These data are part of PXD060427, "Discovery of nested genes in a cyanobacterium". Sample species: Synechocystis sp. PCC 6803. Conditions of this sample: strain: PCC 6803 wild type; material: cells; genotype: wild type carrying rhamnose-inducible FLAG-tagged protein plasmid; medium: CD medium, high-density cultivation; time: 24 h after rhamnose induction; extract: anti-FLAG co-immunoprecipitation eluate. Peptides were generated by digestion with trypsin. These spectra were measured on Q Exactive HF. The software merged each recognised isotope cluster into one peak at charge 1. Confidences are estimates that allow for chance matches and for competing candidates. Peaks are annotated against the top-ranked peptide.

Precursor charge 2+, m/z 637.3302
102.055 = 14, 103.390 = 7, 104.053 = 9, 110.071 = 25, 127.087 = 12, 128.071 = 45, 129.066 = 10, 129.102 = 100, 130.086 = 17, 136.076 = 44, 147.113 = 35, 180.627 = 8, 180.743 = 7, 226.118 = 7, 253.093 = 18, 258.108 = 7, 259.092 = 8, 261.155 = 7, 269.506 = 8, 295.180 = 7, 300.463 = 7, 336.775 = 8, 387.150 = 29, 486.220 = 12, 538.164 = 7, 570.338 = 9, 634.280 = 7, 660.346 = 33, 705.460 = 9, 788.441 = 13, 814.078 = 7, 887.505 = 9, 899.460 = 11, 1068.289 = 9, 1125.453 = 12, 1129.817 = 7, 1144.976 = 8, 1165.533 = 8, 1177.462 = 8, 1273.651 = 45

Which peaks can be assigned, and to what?
147.113 y1
261.155 y2
660.346 y5
788.441 y6
887.505 y7
129.066 b2
258.108 b3
387.150 b4
486.220 b5
899.460 b8
129.102 y1-H2O
130.086 y1-NH3
1273.651 parent
102.055 immonium E

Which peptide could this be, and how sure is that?
AGEEVKWVNNK
Confidence: very strong
Runners-up: nothing close

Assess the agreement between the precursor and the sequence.
m/z calculated: 637.3304. Resulting error: -0.3 ppm.